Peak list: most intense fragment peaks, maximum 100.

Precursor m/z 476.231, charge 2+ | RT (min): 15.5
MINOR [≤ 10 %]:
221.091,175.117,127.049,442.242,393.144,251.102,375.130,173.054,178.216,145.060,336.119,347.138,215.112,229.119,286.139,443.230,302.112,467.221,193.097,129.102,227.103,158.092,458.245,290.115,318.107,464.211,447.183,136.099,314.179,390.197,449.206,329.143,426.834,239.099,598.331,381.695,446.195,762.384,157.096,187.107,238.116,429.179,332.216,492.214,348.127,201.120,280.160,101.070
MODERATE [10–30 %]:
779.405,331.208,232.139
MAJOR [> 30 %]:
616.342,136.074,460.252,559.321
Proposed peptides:
1) GDYGVEVGR: 0.99
Modifications: none; Monoisotopic mass: 950.4458 Da; Explained intensity: 88%; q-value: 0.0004; From protein: Uncharacterized protein (I4F81_001487, A0ACC3BLV0); Position in protein: 145-153; Neutral mass: 950.447 Da; Order not shown by the fragments: G1-D2
Annotated peaks: 129.102 = internal GV-CO | 136.074 = imm Y | 145.060 = a2 | 157.096 = internal GV | 158.092 = y1-NH3 | 173.054 = b2 | 175.117 = y1 | 193.097 = internal YG-CO | 215.112 = y2-NH3 | 221.091 = internal YG | 229.119 = internal VE | 232.139 = y2 | 280.160 = y5^2+ | 286.139 = internal GVE | 314.179 = y3-NH3 | 318.107 = b3-H2O | 331.208 = y3 | 336.119 = b3 | 375.130 = b4-H2O | 381.695 = y7-NH3^2+ | 393.144 = b4 | 442.242 = y4-H2O | 443.230 = y4-NH3 | 449.206 = internal YGVE | 460.252 = y4 | 464.211 = a5 | 467.221 = prec-H2O^2+ | 492.214 = b5 | 559.321 = y5 | 598.331 = y6-H2O | 616.342 = y6 | 762.384 = y7-NH3 | 779.405 = y7

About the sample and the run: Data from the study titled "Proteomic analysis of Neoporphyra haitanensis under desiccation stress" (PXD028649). The sample is from Pyropia haitanensis. Conditions of this sample: material: thalli; treatment: hydrated (control). The digesting enzyme was trypsin. The spectra come from Orbitrap Fusion Lumos, and fragmentation was by HCD.